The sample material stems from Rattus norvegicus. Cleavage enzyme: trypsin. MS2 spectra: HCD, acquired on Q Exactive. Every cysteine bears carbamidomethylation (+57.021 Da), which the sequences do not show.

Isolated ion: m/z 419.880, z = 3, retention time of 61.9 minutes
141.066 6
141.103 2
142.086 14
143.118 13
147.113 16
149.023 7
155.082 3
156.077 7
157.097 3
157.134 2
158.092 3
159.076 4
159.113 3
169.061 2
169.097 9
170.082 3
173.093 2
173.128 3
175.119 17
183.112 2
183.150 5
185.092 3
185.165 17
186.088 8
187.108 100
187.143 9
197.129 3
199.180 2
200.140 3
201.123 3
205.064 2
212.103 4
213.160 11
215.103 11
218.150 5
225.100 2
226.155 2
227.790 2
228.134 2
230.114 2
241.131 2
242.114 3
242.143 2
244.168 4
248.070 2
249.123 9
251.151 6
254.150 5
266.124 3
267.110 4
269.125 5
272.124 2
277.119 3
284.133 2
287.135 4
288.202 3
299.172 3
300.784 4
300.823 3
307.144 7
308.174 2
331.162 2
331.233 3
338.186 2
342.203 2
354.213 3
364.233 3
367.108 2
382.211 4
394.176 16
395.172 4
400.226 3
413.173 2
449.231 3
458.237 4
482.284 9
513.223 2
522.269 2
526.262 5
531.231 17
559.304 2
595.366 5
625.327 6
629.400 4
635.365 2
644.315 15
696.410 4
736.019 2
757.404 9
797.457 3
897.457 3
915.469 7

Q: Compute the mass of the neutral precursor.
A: 1256.618 Da; that is (m/z − 1.00728) times 3.

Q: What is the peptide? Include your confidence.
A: {"DVGAGTLLHSCK": "99%"}

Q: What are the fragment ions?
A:
a2 187.11
y4 531.23
y3 394.18
y1 147.11
y5 644.32
b2 215.10
y6 757.40
int. GAG 186.09
y8 915.47
y2 307.14
int. LH 251.15
int. GT-H2O 141.07
int. GAGT 287.14
y8(2+) 458.24
int. GT 159.08
int. AGT-H2O 212.10
y8-H2O(2+) 449.23
int. LLH 364.23
int. VG 157.10
y4(2+) 266.12
y8-H2O 897.46
y4-H2O 513.22
int. AGT 230.11
int. VGA 228.13
int. HS 225.10
b3 272.12
y10(2+) 522.27
int. SC 248.07

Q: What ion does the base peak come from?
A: The ion observed at m/z 187.108 is a2. It represents the first 2 residues (DV), charge 1+, minus CO.

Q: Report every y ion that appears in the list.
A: y1, y2, y3, y4, y5, y6, y8 and y10.